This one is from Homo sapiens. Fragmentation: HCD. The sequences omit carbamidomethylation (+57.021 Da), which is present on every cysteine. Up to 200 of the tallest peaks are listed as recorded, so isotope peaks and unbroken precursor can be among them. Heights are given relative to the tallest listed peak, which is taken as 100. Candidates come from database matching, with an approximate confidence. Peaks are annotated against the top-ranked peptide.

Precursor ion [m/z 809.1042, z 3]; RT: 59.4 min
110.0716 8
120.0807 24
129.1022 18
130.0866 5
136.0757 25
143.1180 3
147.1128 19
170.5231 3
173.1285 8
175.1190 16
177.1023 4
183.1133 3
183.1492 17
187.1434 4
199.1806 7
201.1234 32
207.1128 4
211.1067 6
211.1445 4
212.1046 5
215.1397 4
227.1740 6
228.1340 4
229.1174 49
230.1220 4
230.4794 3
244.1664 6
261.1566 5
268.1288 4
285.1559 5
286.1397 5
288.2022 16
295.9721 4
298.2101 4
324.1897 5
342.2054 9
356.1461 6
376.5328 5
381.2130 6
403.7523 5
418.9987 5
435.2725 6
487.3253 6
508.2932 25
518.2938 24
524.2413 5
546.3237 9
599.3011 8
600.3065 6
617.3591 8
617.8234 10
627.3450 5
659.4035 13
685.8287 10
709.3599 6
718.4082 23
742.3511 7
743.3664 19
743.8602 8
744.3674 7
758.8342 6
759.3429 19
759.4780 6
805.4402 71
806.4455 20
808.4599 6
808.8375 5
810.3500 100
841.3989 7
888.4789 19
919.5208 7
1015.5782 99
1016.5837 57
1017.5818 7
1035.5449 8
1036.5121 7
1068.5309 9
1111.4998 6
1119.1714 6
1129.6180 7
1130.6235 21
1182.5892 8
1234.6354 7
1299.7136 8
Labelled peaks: 175.1190 [y1 +R], 288.2022 [y2 +L], 518.2938 [y4 +TE], 617.3591 [y5 +V], 718.4082 [y6 +T], 805.4402 [y7 +S], 1015.5782 [y9 +PI], 508.2932 [y9^2], 1129.6180 [y10 +N], 1299.7136 [y12 +GL], 229.1174 [b2 +EV], 342.2054 [b3 +I], 1182.5892 [b12], 211.1067 [b2-H2O], 324.1897 [b3-H2O], 201.1234 [a2], 183.1492 [IP-CO internal], 187.1434 [TL-CO internal], 211.1445 [IP internal], 212.1046 [NP internal], 215.1397 [TL internal], 228.1340 [LN internal], 268.1288 [PST-H2O internal], 285.1559 [GLN internal], 286.1397 [PST internal], 599.3011 [PSTLAE internal], 230.1220 [b2 13C], 600.3065 [PSTLAE internal 13C], 806.4455 [y7 13C], 1016.5837 [y9 13C], 1017.5818 [y9 13C2], 1130.6235 [y10 13C]
Top hit: EVIPSTLAENAGLNPISTVTELR via the M+1 peak, probability 0.90
Mods: none
Formula: C105H178N28O37
Matched intensity: 53%
Bond coverage: 12 of 22
Measured neutral mass: 2424.291 Da (M+1 peak)
Residues whose order the peaks leave open: E1-V2, P4-A11, P15-I16, T20-E21